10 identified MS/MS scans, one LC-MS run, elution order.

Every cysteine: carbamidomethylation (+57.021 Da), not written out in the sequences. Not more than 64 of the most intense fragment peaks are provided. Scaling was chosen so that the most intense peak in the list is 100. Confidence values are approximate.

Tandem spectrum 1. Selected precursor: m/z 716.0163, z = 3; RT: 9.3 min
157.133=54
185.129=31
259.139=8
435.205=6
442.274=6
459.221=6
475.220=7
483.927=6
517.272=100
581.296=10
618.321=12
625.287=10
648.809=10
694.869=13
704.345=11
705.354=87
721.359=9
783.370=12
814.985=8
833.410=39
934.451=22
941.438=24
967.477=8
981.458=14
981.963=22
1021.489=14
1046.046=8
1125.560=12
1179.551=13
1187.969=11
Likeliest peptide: AISSDKHEVSASTQSTPASSR (prob. 90%)
Molecular formula: C86H144N28O36; Matched intensity: 80%; Protein match: Spectrin beta chain, non-erythrocytic 1 (SPTBN1, Q01082); Species: Homo sapiens
Assigned peaks: 157.133 a_2; 185.129 b_2; 259.139 y_5²⁺; 459.221 y_9-NH3²⁺; 517.272 y_5; 618.321 y_6; 648.809 b_13-NH3²⁺; 704.345 y_14²⁺; 705.354 y_7; 721.359 b_14²⁺; 833.410 y_8; 934.451 y_9; 967.477 b_9; 981.458 y_19²⁺; 981.963 y_19²⁺+i; 1021.489 y_10; 1125.560 b_11; 1179.551 y_12

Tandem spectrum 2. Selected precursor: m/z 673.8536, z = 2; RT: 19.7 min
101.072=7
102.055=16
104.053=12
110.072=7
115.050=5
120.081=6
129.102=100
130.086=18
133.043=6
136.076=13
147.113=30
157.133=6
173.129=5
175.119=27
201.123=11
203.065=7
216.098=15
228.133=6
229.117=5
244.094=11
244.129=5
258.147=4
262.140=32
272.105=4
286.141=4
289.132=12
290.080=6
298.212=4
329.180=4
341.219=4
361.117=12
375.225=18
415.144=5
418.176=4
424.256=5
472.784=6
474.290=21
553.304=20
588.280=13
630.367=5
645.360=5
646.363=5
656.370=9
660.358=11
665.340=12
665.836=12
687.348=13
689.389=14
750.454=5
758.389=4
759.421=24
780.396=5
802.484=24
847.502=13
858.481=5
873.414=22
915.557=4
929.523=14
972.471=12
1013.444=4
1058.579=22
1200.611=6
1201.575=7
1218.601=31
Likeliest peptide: KCEAVVADVLDK (prob. 99%)
Molecular formula: C57H99N15O20S; Matched intensity: 66%; Protein match: Peroxisomal multifunctional enzyme type 2 (HSD17B4, P51659); Species: Homo sapiens
Assigned peaks: 102.055 immonium E; 129.102 y_1-H2O; 130.086 y_1-NH3; 133.043 immonium C(cam); 147.113 y_1; 201.123 LD-CO internal; 229.117 LD internal; 244.129 y_2-H2O; 262.140 y_2; 272.105 b_2-NH3; 286.141 VAD internal; 289.132 b_2; 290.080 CE internal; 341.219 AVVA internal; 361.117 CEA internal; 375.225 y_3; 418.176 b_3; 474.290 y_4; 588.280 b_5; 660.358 y_6; 665.340 prec-NH3²⁺; 665.836 prec-NH3²⁺+i; 687.348 b_6; 758.389 b_7; 759.421 y_7; 858.481 y_8; 873.414 b_8; 929.523 y_9; 972.471 b_9; 1058.579 y_10; 1200.611 b_11; 1201.575 y_11-NH3; 1218.601 y_11

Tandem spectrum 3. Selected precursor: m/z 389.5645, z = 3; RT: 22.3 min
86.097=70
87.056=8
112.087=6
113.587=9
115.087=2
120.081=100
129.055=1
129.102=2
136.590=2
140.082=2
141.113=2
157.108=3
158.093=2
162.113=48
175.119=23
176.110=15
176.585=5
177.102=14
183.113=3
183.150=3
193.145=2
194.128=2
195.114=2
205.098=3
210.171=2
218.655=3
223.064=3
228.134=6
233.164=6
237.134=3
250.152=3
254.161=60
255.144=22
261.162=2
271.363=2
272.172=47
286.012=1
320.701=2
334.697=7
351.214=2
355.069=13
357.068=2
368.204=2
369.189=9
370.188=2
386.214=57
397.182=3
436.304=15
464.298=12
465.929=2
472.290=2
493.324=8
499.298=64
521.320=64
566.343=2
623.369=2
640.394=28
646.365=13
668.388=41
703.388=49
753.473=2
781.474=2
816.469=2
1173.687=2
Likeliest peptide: RPPLGFLNPR (prob. 99%)
Molecular formula: C54H87N17O12; Matched intensity: 86%; Protein match: Tripeptidyl-peptidase 1 (TPP1, O14773); Species: Homo sapiens
Assigned peaks: 86.097 immonium L/I; 87.056 immonium N; 112.087 immonium R-NH3; 120.081 immonium F; 136.590 y_2²⁺; 157.108 y_1-H2O; 158.093 y_1-NH3; 175.119 y_1; 176.110 b_3²⁺; 177.102 GF-CO internal; 195.114 PP internal; 205.098 GF internal; 228.134 LN internal; 237.134 b_2-NH3; 250.152 y_4²⁺; 254.161 b_2; 255.144 y_2-NH3; 261.162 b_5²⁺; 272.172 y_2; 334.697 b_6²⁺; 351.214 b_3; 368.204 y_3-H2O; 369.189 y_3-NH3; 386.214 y_3; 436.304 a_4; 464.298 b_4; 493.324 a_5; 499.298 y_4; 521.320 b_5; 640.394 a_6; 646.365 y_5; 668.388 b_6; 703.388 y_6; 753.473 a_7; 781.474 b_7; 816.469 y_7

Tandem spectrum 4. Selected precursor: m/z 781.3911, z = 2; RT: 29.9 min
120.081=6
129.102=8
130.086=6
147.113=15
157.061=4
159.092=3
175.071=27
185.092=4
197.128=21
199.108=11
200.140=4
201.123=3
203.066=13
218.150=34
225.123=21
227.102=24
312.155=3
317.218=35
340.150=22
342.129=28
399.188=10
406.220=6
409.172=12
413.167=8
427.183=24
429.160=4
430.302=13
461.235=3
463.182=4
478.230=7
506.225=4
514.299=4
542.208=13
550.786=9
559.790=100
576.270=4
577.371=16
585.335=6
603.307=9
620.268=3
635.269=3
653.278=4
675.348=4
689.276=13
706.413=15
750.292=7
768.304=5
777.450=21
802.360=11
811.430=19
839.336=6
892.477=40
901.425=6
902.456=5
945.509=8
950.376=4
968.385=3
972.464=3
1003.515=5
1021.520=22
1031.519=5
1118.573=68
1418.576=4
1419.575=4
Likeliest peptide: QLDSPEDAEFIVAK (prob. 99%)
Molecular formula: C69H108N16O25; Matched intensity: 79%; Protein match: 26S proteasome non-ATPase regulatory subunit 3 (PSMD3, O43242); Species: Homo sapiens
Assigned peaks: 120.081 immonium F; 129.102 y_1-H2O; 130.086 y_1-NH3; 147.113 y_1; 175.071 DS-CO internal; 185.092 SP internal; 199.108 PE-CO internal; 200.140 y_2-H2O; 201.123 y_2-NH3; 203.066 DS internal; 218.150 y_2; 225.123 b_2-NH3; 227.102 PE internal; 317.218 y_3; 340.150 b_3-NH3; 342.129 PED internal; 413.167 PEDA internal; 427.183 b_4-NH3; 429.160 DSPE internal; 430.302 y_4; 463.182 DAEF internal; 542.208 PEDAE internal; 550.786 y_10-H2O²⁺; 559.790 y_10²⁺; 577.371 y_5; 603.307 y_11²⁺; 653.278 b_6-NH3; 689.276 PEDAEF internal; 706.413 y_6; 768.304 b_7-NH3; 777.450 y_7; 839.336 b_8-NH3; 892.477 y_8; 968.385 b_9-NH3; 1003.515 y_9-H2O; 1021.520 y_9; 1118.573 y_10

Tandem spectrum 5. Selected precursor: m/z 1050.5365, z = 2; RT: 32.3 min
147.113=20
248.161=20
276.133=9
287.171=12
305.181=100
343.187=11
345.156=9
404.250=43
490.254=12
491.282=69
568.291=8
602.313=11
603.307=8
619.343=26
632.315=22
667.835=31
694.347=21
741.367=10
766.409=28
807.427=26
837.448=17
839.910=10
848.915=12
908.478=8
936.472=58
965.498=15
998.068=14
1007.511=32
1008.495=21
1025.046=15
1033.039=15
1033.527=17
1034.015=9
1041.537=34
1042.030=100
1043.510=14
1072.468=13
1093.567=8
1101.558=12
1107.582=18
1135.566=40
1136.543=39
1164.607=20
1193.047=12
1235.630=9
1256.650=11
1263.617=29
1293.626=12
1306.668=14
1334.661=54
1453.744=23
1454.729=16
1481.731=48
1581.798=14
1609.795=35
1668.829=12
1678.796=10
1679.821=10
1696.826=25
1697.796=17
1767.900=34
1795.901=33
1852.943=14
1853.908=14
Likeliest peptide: RWFGFLEAQQAFQSVGTK (prob. 99%)
Molecular formula: C98H142N26O26; Matched intensity: 80%; Protein match: Bifunctional glutamate/proline--tRNA ligase (EPRS1, P07814); Species: Homo sapiens
Assigned peaks: 147.113 y_1; 248.161 y_2; 276.133 FQ internal; 287.171 y_3-H2O; 305.181 y_3; 343.187 b_2; 404.250 y_4; 490.254 b_3; 491.282 y_5; 568.291 b_9²⁺; 602.313 y_6-NH3; 619.343 y_6; 632.315 b_10²⁺; 667.835 b_11²⁺; 694.347 b_5; 741.367 b_12²⁺; 766.409 y_7; 807.427 b_6; 837.448 y_8; 839.910 b_14-H2O²⁺; 848.915 b_14²⁺; 908.478 a_7; 936.472 b_7; 965.498 y_9; 1007.511 b_8; 1041.537 prec-H2O²⁺; 1042.030 prec-NH3²⁺; 1093.567 y_10; 1135.566 b_9; 1164.607 y_11; 1235.630 a_10; 1263.617 b_10; 1293.626 y_12; 1306.668 a_11; 1334.661 b_11; 1453.744 a_12; 1481.731 b_12; 1581.798 a_13; 1609.795 b_13; 1668.829 a_14; 1678.796 b_14-H2O; 1696.826 b_14; 1767.900 a_15; 1795.901 b_15

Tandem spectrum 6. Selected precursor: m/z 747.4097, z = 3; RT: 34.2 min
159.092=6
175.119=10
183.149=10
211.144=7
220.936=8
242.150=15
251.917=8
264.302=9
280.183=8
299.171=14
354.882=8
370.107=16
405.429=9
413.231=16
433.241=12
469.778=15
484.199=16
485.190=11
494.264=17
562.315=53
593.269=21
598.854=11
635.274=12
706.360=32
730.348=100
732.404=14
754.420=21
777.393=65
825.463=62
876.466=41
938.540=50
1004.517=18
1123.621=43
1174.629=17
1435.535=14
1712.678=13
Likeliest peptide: RQVLQEALQGLQVALCSQAK (prob. 99%)
Molecular formula: C95H166N30O30S; Matched intensity: 61%; Protein match: Tyrosine-protein kinase Fes/Fps (FES, P07332); Species: Homo sapiens
Assigned peaks: 242.150 LQ internal; 299.171 LQG internal; 413.231 b_7²⁺; 433.241 y_4; 469.778 b_8²⁺; 562.315 b_10²⁺; 593.269 y_5; 706.360 y_6; 754.420 b_6; 777.393 y_7; 825.463 b_7; 876.466 y_8; 938.540 b_8; 1004.517 y_9; 1123.621 b_10; 1174.629 y_11

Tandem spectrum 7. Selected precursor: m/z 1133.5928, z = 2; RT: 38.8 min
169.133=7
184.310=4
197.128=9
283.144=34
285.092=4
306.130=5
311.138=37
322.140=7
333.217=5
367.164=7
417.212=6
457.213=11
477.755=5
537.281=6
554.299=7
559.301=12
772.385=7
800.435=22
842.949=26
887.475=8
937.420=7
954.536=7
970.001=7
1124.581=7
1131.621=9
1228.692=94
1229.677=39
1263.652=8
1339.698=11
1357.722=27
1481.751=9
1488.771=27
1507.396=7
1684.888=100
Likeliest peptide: YFLGTPVMEPAFIIQHFAGK (prob. 90%)
Molecular formula: C110H160N24O26S; Matched intensity: 75%; Protein match: Unconventional myosin-IXb (MYO9B, Q13459); Species: Homo sapiens
Assigned peaks: 169.133 PV-CO internal; 197.128 PV internal; 283.144 a_2; 311.138 b_2; 457.213 PVME internal; 559.301 y_5; 800.435 y_7; 842.949 y_15²⁺; 970.001 y_18-NH3²⁺; 1124.581 prec-H2O²⁺; 1131.621 y_10; 1228.692 y_11; 1339.698 y_12-H2O; 1357.722 y_12; 1488.771 y_13; 1684.888 y_15

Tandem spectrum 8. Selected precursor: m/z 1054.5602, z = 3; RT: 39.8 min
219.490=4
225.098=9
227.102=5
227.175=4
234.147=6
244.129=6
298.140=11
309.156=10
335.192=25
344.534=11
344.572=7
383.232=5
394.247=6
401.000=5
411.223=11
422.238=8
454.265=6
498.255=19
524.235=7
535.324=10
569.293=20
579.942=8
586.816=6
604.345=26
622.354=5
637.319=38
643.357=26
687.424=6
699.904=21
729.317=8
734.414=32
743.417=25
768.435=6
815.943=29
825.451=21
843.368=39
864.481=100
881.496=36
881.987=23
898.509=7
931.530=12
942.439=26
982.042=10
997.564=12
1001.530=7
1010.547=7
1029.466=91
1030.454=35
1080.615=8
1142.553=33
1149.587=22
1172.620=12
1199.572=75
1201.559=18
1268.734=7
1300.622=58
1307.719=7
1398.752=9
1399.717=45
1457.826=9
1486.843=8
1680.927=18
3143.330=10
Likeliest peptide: KVPEPEAIPPNILSYLVTGISVNCAYTSK selected as M+1 (prob. 90%)
Molecular formula: C143H230N34O44S; Matched intensity: 67%; Protein match: Plasma membrane calcium-transporting ATPase 1 (ATP2B1, P20020); Species: Homo sapiens
Assigned peaks: 227.102 PE internal; 227.175 IL internal; 234.147 y_2; 298.140 PEA internal; 309.156 PPN internal; 335.192 y_3; 411.223 PEAI internal; 422.238 IPPN internal; 454.265 b_4; 498.255 y_4; 524.235 PEPEA internal; 535.324 PPNIL internal; 569.293 y_5; 586.816 b_11²⁺; 622.354 PPNILS internal; 637.319 PEPEAI internal; 643.357 b_12²⁺; 699.904 b_13²⁺; 729.317 y_6; 734.414 b_14-H2O²⁺; 743.417 b_14²⁺; 815.943 b_15-H2O²⁺; 843.368 y_7; 864.481 b_8; 881.496 b_16²⁺; 942.439 y_8; 1029.466 y_9; 1142.553 y_10; 1172.620 b_11; 1199.572 y_11; 1300.622 y_12

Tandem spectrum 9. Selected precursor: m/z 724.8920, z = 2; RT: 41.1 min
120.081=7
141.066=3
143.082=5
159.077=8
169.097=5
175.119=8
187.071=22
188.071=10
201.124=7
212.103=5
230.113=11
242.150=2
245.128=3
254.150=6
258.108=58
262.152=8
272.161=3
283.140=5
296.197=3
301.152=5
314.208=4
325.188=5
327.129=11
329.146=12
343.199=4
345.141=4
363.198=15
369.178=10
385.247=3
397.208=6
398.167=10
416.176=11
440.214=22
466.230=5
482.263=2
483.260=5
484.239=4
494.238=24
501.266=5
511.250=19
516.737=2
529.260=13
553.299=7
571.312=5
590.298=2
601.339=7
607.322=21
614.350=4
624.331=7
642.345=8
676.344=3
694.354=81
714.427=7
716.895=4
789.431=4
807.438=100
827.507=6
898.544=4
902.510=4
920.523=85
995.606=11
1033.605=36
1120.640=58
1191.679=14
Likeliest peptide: ADAASLLLSLMTSR (prob. 99%)
Molecular formula: C61H109N17O21S; Matched intensity: 81%; Protein match: Nuclear pore complex protein Nup85 (NUP85, Q9BW27); Species: Homo sapiens
Assigned peaks: 143.082 AA internal; 159.077 a_2; 175.119 y_1; 187.071 b_2; 201.124 SL internal; 230.113 a_3; 254.150 ASL-H2O internal; 258.108 b_3; 262.152 y_2; 272.161 ASL internal; 296.197 SLL-H2O internal; 301.152 a_4; 314.208 SLL internal; 329.146 b_4; 343.199 AASL internal; 345.141 DAAS internal; 363.198 y_3; 385.247 ASLL internal; 398.167 b_5-H2O; 416.176 b_5; 494.238 y_4; 501.266 a_6; 511.250 b_6-H2O; 529.260 b_6; 590.298 y_5-NH3; 607.322 y_5; 614.350 a_7; 624.331 b_7-H2O; 642.345 b_7; 676.344 y_6-H2O; 694.354 y_6; 789.431 y_7-H2O; 807.438 y_7; 902.510 y_8-H2O; 920.523 y_8; 1033.605 y_9; 1120.640 y_10; 1191.679 y_11

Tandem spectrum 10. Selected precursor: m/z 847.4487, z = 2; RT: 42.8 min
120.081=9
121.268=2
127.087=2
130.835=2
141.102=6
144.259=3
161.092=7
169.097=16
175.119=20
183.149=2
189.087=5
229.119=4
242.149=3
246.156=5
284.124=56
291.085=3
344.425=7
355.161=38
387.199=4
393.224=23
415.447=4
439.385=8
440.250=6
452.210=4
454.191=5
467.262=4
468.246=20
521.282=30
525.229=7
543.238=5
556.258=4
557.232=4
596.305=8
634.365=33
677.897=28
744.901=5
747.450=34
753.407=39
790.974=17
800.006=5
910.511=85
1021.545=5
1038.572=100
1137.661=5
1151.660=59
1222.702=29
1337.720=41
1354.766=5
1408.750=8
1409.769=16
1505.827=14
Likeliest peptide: TSPADALQYLLQFAR (prob. 99%)
Molecular formula: C77H120N20O23; Matched intensity: 84%; Protein match: Integrator complex subunit 4 (INTS4, Q96HW7); Species: Homo sapiens
Assigned peaks: 120.081 immonium F; 141.102 PA-CO internal; 161.092 a_2; 169.097 PA internal; 175.119 y_1; 189.087 b_2; 242.149 LQ internal; 246.156 y_2; 284.124 PAD internal; 355.161 PADA internal; 393.224 y_3; 454.191 b_5-H2O; 468.246 PADAL internal; 521.282 y_4; 525.229 b_6-H2O; 543.238 b_6; 596.305 PADALQ internal; 634.365 y_5; 744.901 y_13-NH3²⁺; 747.450 y_6; 753.407 y_13²⁺; 910.511 y_7; 1021.545 y_8-NH3; 1038.572 y_8; 1151.660 y_9; 1222.702 y_10; 1337.720 y_11; 1408.750 y_12; 1505.827 y_13

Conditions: Sample organism: Homo sapiens. Recorded for this sample: run type: fraction series; strain: Hep3B; material: cells; health: hepatocellular carcinoma; method: Q Exactive, data-dependent LC-MS/MS; fraction: fraction 21. Frag. method: HCD.